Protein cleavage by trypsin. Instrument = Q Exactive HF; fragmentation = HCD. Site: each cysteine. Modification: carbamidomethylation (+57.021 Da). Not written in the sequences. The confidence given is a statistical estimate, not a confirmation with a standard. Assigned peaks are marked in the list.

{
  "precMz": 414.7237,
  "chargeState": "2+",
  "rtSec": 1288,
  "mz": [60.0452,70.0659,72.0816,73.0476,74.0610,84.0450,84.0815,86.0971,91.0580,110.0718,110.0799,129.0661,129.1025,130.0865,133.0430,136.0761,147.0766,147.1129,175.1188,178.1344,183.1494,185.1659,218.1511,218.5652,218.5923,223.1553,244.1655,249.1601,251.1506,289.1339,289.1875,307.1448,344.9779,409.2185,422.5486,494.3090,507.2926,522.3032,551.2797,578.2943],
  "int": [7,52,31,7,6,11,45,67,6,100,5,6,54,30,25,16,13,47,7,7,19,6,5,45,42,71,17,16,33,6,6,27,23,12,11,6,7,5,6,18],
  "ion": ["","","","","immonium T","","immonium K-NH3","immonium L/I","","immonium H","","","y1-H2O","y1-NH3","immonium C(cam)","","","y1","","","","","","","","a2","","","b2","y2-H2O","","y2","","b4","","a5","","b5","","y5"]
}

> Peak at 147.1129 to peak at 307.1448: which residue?
Spacing 160.0319 -> cysteine (C) with carbamidomethylation, residue mass 160.0306.

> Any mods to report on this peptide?
None to report.

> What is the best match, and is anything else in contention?
HITGLCK (secure, 98%)